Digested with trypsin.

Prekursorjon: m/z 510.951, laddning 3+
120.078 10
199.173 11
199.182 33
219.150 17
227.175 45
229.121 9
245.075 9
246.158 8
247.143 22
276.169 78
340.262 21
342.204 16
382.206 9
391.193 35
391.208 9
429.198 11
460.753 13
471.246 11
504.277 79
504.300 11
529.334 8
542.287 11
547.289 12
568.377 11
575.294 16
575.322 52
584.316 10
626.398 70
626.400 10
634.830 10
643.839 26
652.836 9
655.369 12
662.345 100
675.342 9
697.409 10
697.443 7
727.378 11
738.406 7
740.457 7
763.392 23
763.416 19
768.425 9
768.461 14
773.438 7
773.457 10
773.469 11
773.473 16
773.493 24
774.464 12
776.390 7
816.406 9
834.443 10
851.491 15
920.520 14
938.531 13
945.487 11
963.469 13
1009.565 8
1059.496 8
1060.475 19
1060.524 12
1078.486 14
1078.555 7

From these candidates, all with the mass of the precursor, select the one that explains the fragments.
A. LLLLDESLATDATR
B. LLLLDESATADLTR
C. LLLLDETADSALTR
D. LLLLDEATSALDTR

Answer: D
Matched fragment ions of the b and y series: 9 for A, 11 for B, 10 for C and 16 for D.

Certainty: 0.99
Fragment ions:
* 276.169 = y2
* 391.193 = y3
* 504.277 = y4
* 575.322 = y5
* 662.345 = y6
* 763.392 = y7
* 382.206 = y7(2+)
* 834.443 = y8
* 963.469 = y9
* 1078.486 = y10
* 652.836 = y12(2+)
* 227.175 = b2
* 340.262 = b3
* 568.377 = b5
* 697.409 = b6
* 768.461 = b7
* 816.406 = y8-H2O
* 1060.475 = y10-H2O
* 643.839 = y12-H2O(2+)
* 851.491 = b8-H2O
* 938.531 = b9-H2O
* 1009.565 = b10-H2O
* 199.182 = a2
* 740.457 = a7
* 245.075 = int. DE
* 342.204 = int. LLD
* 429.198 = int. LDEA
* 471.246 = int. LLDE